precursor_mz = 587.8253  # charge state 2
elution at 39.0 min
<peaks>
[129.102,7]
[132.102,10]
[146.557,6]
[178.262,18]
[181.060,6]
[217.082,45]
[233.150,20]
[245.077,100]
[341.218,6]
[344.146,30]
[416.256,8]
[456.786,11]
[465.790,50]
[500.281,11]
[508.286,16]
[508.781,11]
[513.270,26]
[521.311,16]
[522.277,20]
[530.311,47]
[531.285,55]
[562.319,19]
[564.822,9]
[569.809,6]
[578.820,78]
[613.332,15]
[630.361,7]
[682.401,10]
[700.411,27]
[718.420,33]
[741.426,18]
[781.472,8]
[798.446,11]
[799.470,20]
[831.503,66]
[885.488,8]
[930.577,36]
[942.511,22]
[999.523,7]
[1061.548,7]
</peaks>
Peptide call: DEVLRKGSGTL (99%)
Monoisotopic mass: 1173.6354 Da
Explained intensity: 74%
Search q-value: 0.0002
Protein: DNA polymerase epsilon catalytic subunit A (POLE, Q07864)
Species: Homo sapiens
Measured neutral mass: 1173.636 Da
Annotation:
y1: 132.102
a2: 217.082
y2: 233.150
b2: 245.077
b3: 344.146
y8²⁺: 416.256
y9-H2O²⁺: 456.786
y9²⁺: 465.790
b10-H2O²⁺: 513.270
y10-H2O²⁺: 521.311
b10²⁺: 522.277
y10²⁺: 530.311
y6: 562.319
parent-H2O²⁺: 578.820
b5: 613.332
y7-H2O: 700.411
y7: 718.420
b6: 741.426
b7: 798.446
y8: 831.503
y9: 930.577

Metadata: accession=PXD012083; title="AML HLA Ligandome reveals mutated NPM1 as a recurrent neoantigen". The sample comes from Homo sapiens. The study profiles HLA class I and class II (HLA-DR) ligandomes of primary acute myeloid leukemia tumor samples and two AML cell lines to look for endogenous neoantigens from recurrent shared mutations such as NPM1. Thirteen patient PBMC samples were each measured three times with complementary acquisition methods on an Orbitrap Elite, and the cell lines were measured on a Fusion Lumos. Experimental condition: clinical group: acute myeloid leukemia; extract: HLA-bound peptides (immunoprecipitation). Undigested sample; no protease applied. Fragmented by HCD.